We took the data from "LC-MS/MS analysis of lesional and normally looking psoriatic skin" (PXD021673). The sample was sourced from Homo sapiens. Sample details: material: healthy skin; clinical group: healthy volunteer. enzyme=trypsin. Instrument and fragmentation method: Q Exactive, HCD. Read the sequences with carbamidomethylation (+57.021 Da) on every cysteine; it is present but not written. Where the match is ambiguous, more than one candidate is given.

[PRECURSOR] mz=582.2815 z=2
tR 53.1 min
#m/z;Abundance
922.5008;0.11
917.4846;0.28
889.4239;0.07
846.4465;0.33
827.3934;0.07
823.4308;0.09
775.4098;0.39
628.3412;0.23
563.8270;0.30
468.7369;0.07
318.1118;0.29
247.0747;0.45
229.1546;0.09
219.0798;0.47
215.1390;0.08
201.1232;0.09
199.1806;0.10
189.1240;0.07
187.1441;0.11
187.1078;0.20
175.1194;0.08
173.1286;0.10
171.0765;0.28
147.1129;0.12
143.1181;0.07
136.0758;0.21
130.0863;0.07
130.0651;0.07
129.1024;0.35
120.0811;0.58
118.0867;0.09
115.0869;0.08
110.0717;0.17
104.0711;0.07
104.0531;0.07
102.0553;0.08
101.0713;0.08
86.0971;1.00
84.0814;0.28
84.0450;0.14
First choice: DMAAFNERPI
Est. probability: 0.99
Other possibilities: none
PTMs: none
Elemental formula: C50H78N14O16S
Mass error: +3.7 ppm
Matched intensity: 56%
Termini: one end was not made by the enzyme
Residues the ladder does not order: D1-M2, N6-R8, P9-I10
Assigned peaks: 84.0450 is imm E-H2O | 86.0971 is imm L/I | 102.0553 is imm E | 104.0531 is imm M | 120.0811 is imm F | 219.0798 is a2 | 229.1546 is y2 | 247.0747 is b2 | 318.1118 is b3 | 628.3412 is y5 | 775.4098 is y6 | 846.4465 is y7 | 917.4846 is y8